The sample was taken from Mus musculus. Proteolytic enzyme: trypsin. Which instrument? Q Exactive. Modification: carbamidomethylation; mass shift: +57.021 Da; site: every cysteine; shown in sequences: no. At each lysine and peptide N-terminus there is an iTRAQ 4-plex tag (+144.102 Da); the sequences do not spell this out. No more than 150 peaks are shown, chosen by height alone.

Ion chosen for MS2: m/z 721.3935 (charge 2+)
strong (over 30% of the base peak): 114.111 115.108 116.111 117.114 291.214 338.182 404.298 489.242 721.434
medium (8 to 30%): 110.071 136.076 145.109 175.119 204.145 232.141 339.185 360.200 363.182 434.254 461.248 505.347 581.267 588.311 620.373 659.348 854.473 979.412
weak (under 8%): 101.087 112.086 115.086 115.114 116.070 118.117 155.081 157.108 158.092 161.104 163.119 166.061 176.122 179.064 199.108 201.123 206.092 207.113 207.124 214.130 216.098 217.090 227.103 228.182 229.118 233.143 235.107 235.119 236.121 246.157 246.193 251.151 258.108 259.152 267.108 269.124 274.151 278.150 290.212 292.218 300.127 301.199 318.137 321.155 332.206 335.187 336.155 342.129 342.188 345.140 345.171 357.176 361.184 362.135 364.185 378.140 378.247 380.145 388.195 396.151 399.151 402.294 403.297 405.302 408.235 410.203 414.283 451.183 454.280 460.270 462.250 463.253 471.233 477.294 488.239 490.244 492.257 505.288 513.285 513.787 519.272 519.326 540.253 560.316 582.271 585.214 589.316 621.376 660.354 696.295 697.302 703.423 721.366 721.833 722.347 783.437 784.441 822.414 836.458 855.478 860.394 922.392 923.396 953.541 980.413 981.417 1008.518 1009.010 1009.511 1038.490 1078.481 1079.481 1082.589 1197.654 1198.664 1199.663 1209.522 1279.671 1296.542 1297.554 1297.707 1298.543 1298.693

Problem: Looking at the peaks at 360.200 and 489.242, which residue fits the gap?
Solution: It works out to 129.042, which fits glutamate (E) (residue mass 129.043).

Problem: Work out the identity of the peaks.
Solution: 291.214 y1 +K, 404.298 y2 +I, 519.326 y3 +D, 620.373 y4 +T, 783.437 y5 +Y, 854.473 y6 +A, 953.541 y7 +V, 1082.589 y8 +E, 232.141 b1 +S, 360.200 b2 +Q, 489.242 b3 +E, 588.311 b4 +V, 659.348 b5 +A, 822.414 b6 +Y, 1038.490 b8 +TD, 836.458 y6-H2O, 342.188 b2-H2O, 471.233 b3-H2O, 204.145 a1, 332.206 a2, 461.248 a3, 560.316 a4, 201.123 EV-CO internal, 207.113 AY-CO internal, 229.118 EV internal, 235.107 AY internal, 258.108 QE internal, 336.155 AYT internal, 357.176 QEV internal, 362.135 YTD-H2O internal, 380.145 YTD internal, 451.183 AYTD internal, 136.076 imm. Y, 145.109 intact tag, 114.111 reporter ion, 115.108 reporter ion, 115.114 reporter ion, 116.111 reporter ion, 117.114 reporter ion, 118.117 reporter ion M+1, 233.143 b1 M+1, 292.218 y1 M+1, 405.302 y2 M+1, 490.244 b3 M+1, 589.316 b4 M+1, 621.376 y4 M+1, 660.354 b5 M+1, 784.441 y5 M+1, 855.478 y6 M+1

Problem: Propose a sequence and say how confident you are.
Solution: {"SQEVAYTDIK": "99%"}

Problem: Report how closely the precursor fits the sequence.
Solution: The computed m/z is 721.3925; the error is therefore +1.4 ppm.

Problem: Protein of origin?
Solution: Glycogen synthase kinase-3 alpha (Gsk3a, Q2NL51), residues 114 to 123.